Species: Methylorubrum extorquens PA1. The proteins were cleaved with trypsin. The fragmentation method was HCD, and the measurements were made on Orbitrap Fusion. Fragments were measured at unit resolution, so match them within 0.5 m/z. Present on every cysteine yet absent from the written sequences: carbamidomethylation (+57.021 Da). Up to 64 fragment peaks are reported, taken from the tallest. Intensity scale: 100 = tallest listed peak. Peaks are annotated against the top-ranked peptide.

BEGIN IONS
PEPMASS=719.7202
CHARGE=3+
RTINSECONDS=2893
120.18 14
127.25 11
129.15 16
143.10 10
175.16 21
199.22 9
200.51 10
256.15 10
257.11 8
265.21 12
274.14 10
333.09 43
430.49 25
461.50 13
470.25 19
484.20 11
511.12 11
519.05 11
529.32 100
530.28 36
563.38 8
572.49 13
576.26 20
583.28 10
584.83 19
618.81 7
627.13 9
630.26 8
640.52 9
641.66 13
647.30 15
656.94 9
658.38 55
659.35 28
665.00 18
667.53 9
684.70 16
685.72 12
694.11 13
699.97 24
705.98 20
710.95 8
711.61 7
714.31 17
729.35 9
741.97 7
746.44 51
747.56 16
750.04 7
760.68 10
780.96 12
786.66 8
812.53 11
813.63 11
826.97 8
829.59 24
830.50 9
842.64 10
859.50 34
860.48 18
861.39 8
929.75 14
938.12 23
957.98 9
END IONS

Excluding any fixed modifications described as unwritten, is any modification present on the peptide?
Yes; carbamylation on K13.

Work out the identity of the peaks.
175.16 y1
265.21 y5++
333.09 y3
430.49 b8++
529.32 y5
530.28 y5 isotope
576.26 b5 or b15+++
647.30 b6
658.38 y6
659.35 y6 isotope
665.00 b12++
729.35 b7-NH3
746.44 b7
747.56 b7 isotope
826.97 y15++
829.59 y7
830.50 y7 isotope
859.50 b8
860.48 b8 isotope

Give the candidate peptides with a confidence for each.
FDKNAAVLINNQK(carb)EPVGTR
Probability: 90%

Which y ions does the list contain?
y1, y3, y5, y6, y7 and y15.

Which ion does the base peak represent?
The ion y5 gives the peak at m/z 529.32; it corresponds to the last 5 residues (PVGTR), charge 1+.

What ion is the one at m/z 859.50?
The peak at m/z 859.50 belongs to b8, i.e. the first 8 residues (FDKNAAVL), charge 1+.